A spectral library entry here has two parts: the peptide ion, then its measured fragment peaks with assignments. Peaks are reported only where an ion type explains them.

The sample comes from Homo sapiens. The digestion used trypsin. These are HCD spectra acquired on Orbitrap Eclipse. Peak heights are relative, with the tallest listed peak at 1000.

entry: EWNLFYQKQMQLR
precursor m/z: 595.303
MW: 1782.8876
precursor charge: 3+
Peak;mz;rel. int.;Ion
1;621.329;1000;y9++
2;734.896;753;y11++
3;412.164;708;b3-H2O
4;548.301;542;y8++ 13C
5;298.120;523;b2-H2O
6;675.361;490;y5
7;547.795;485;y8++
8;547.303;461;y4
9;678.374;343;y10++ 13C
10;803.451;313;y6
11;288.135;297;a2
12;1094.588;281;y8
13;530.274;280;y4-NH3
14;416.263;271;y3
15;457.751;268;y7-NH3++
16;677.875;253;y10++
17;120.080;194;imm. F
18;175.120;191;y1
19;136.076;139;imm. Y
//
Confidence: very high

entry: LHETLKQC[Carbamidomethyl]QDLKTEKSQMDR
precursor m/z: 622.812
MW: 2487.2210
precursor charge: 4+
Peak;mz;rel. int.;Ion
1;594.793;1000;y19++++ 13C
2;746.701;911;y18+++
3;251.150;845;b2
4;594.542;805;y19++++
5;618.814;404;precursor-NH3++++ 13C
6;618.319;372;y10++
7;636.277;346;y5
8;703.688;200;y17+++
9;618.560;189;precursor-NH3++++
10;994.458;188;y8
11;175.119;179;y1
12;883.911;169;y14++
13;819.881;152;y13++
14;380.195;148;b3
15;497.736;145;y8++
16;223.155;136;a2
17;632.310;126;y15+++
18;764.369;117;y6
19;875.405;112;y7-H2O
20;947.961;107;y15++
21;382.691;100;y6++
22;110.071;84;imm. H
23;481.240;79;b4
24;739.867;75;y12++
25;731.353;75;y12-NH3++
26;792.388;71;y19+++
27;561.788;61;y9++
28;231.099;60;int(ET)
29;549.244;58;y4
30;242.185;52;int(LK)
//
Confidence: very high

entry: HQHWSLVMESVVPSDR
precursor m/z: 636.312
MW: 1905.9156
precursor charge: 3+
Peak;mz;rel. int.;Ion
1;888.447;1000;b7
2;474.232;999;y4
3;573.300;716;y5
4;444.727;496;b7++
5;1019.483;491;b8
6;759.401;422;y7
7;609.284;325;b10-H2O++
8;386.189;308;b6-H2O++
9;672.366;219;y6
10;395.196;200;b6++
11;338.653;193;b5++
12;175.118;180;y1
13;510.248;173;b8++
14;329.644;154;b5-H2O++
15;789.383;150;b6
16;574.765;145;b9++
17;676.303;144;b5
18;618.282;111;b10++
//
Confidence: very high